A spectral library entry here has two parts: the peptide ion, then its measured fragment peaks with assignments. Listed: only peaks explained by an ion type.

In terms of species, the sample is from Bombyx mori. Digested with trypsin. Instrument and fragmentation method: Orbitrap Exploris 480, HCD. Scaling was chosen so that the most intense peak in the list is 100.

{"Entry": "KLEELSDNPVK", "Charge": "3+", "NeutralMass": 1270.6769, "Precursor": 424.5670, "ms2": [[147.113, 100, "y1"], [172.122, 15, "y3^2+"], [242.186, 18, "b2"], [246.182, 19, "y2"], [311.173, 10, "internal-NPV"], [317.111, 13, "internal-SDN"], [327.130, 10, "internal-DNP"], [343.236, 83, "y3"], [353.221, 18, "b3-H2O"], [371.230, 26, "b3"], [372.179, 20, "internal-LEE"], [414.163, 13, "internal-SDNP"], [440.256, 21, "y4-NH3"], [457.279, 40, "y4"], [472.282, 18, "a4"], [482.263, 31, "b4-H2O"], [500.274, 75, "b4"], [572.306, 41, "y5"], [585.364, 12, "a5"], [613.361, 20, "b5"], [642.312, 13, "y6-NH3"], [659.338, 92, "y6"]]}
Match confidence: confident, 99%

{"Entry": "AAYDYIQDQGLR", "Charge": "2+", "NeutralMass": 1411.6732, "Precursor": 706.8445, "ms2": [[158.092, 6, "y1-NH3"], [175.119, 39, "y1"], [207.113, 14, "internal-AY-CO"], [235.108, 8, "internal-AY"], [249.160, 11, "internal-YI-CO"], [251.103, 17, "internal-YD-CO"], [277.154, 4, "internal-YI"], [279.098, 50, "internal-YD"], [288.203, 4, "y2"], [306.145, 11, "b3"], [345.226, 14, "y3"], [350.136, 25, "internal-AYD"], [421.172, 26, "b4"], [442.162, 15, "internal-YDY"], [456.258, 9, "y4-NH3"], [473.284, 49, "y4"], [513.199, 4, "internal-AYDY"], [588.311, 32, "y5"], [698.362, 13, "y6-H2O"], [699.350, 20, "y6-NH3"], [716.370, 100, "y6"], [829.455, 82, "y7"], [975.496, 4, "y8-NH3"], [992.518, 64, "y8"], [1090.518, 6, "y9-NH3"], [1107.545, 70, "y9"], [1270.611, 18, "y10"]]}
Match confidence: confident, 99%

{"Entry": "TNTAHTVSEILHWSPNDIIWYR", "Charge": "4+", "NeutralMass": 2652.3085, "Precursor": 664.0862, "ms2": [[201.123, 6, "internal-TV"], [212.104, 5, "internal-PN"], [216.099, 9, "b2"], [254.122, 7, "b5-H2O^2+"], [272.177, 4, "internal-IW-CO"], [299.136, 5, "b3-H2O"], [300.172, 5, "internal-IW"], [317.147, 4, "b3"], [319.179, 6, "y4^2+"], [321.158, 8, "y2-NH3"], [324.145, 4, "internal-HW"], [327.131, 20, "internal-PND"], [338.184, 19, "y2"], [370.175, 3, "b4-H2O"], [414.163, 8, "internal-SPND"], [507.229, 6, "b5-H2O"], [524.263, 83, "y3"], [620.326, 3, "y4-NH3"], [626.290, 5, "b6"], [637.347, 100, "y4"], [652.836, 18, "b12^2+"], [707.349, 5, "b7-H2O"], [725.362, 7, "b7"], [745.878, 8, "b13^2+"], [750.433, 9, "y5"], [780.393, 11, "b14-H2O^2+"], [780.887, 12, "b14-NH3^2+"], [789.392, 25, "b14^2+"], [865.459, 9, "y6"], [886.438, 3, "b16-NH3^2+"], [894.936, 5, "b16^2+"], [895.440, 6, "b16^2+ iso1"], [923.426, 3, "b9-H2O"], [941.432, 6, "b9"], [943.448, 6, "b17-H2O^2+"], [943.948, 9, "b17-NH3^2+"], [952.456, 29, "b17^2+"], [1008.999, 4, "b18^2+"], [1054.519, 8, "b10"], [1076.553, 3, "y8"], [1163.591, 5, "y9"], [1167.604, 13, "b11"], [1304.659, 5, "b12"]]}
Match confidence: confident, 99%

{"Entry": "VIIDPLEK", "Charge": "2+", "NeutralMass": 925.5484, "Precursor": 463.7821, "ms2": [[129.103, 32, "y1-H2O"], [130.087, 9, "y1-NH3"], [147.113, 20, "y1"], [185.165, 100, "a2"], [213.160, 21, "b2"], [258.146, 12, "y2-H2O"], [276.156, 20, "y2"], [326.172, 10, "internal-IDP"], [340.189, 16, "internal-PLE"], [389.245, 6, "y3"], [455.213, 6, "internal-DPLE"], [486.295, 96, "y4"], [601.321, 18, "y5"], [714.405, 42, "y6"], [827.490, 9, "y7"]]}
Match confidence: confident, 99%

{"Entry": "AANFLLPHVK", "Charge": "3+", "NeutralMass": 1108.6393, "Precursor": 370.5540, "ms2": [[120.081, 100, "Imm-F"], [129.102, 16, "y1-H2O"], [130.086, 10, "y1-NH3"], [143.082, 40, "b2"], [147.113, 17, "y1"], [240.651, 8, "y4^2+"], [246.183, 17, "y2"], [257.126, 14, "b3"], [333.158, 7, "internal-ANF"], [334.188, 19, "internal-PHV"], [375.204, 9, "internal-NFL"], [383.241, 29, "y3"], [480.294, 94, "y4"], [593.378, 30, "y5"], [706.462, 25, "y6"], [853.534, 8, "y7"]]}
Match confidence: confident, 99%